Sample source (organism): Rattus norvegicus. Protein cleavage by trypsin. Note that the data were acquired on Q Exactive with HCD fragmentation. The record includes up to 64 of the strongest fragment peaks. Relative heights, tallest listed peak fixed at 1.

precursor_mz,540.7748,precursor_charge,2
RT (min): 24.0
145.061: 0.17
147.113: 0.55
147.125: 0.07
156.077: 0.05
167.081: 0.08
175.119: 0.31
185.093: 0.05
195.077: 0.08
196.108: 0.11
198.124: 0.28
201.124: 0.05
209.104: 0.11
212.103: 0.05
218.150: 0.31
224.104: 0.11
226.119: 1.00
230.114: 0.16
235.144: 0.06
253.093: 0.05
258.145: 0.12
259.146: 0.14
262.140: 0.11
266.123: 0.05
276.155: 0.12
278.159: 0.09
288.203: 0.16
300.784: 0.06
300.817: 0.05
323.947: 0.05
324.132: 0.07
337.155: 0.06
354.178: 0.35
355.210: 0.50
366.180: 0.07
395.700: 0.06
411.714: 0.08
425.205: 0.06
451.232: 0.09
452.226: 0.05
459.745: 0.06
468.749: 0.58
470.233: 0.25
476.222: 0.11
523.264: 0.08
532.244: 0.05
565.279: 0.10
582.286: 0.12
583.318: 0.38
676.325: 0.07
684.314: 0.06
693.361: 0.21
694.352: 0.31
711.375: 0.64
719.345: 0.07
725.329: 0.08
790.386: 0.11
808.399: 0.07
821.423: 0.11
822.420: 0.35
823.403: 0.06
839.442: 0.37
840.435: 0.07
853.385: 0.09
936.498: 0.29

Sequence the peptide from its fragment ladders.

The precursor, m/z 540.7748 with charge state 2+, has neutral mass 1079.535 Da.

y ladder as read from the C-terminus, with water plus a proton (19.018) as the base:
y1 147.113: +128.095 = K
y2 218.150: +71.037 = A
y3 355.210: +137.060 = H
y4 470.233: +115.023 = D
y5 583.318: +113.085 = L/I
y6 711.375: +128.057 = Q
y7 839.442: +128.067 = Q
y8 936.498: +97.056 = P
Taking the last y ion from MH+ leaves 144.04 = a gap consistent with G + S

These steps get as far as <gap 144.04>PQQLDHAK, leaving the gaps open. Mass does not tell L from I, so L stands for either.

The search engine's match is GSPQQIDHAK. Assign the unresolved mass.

144.04 Da is GS, whose residues add up to 144.053.
Peptide mass: 1079.536 Da (calculated).

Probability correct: 99%
Peaks accounted for: 145.061 = b2, 147.113 = y1, 167.081 = int SP-H2O, 185.093 = int SP, 198.124 = int PQ-CO, 201.124 = y2-NH3, 209.104 = int HA, 218.150 = y2, 224.104 = b3-H2O, 226.119 = int PQ, 253.093 = int DH, 324.132 = int DHA, 354.178 = int PQQ, 355.210 = y3, 366.180 = int IDH, 411.714 = y7-NH3²⁺, 452.226 = y4-H2O, 459.745 = y8-H2O²⁺, 468.749 = y8²⁺, 470.233 = y4, 582.286 = int PQQID, 583.318 = y5, 693.361 = y6-H2O, 694.352 = y6-NH3, 711.375 = y6, 719.345 = int PQQIDH, 821.423 = y7-H2O, 822.420 = y7-NH3, 839.442 = y7, 936.498 = y8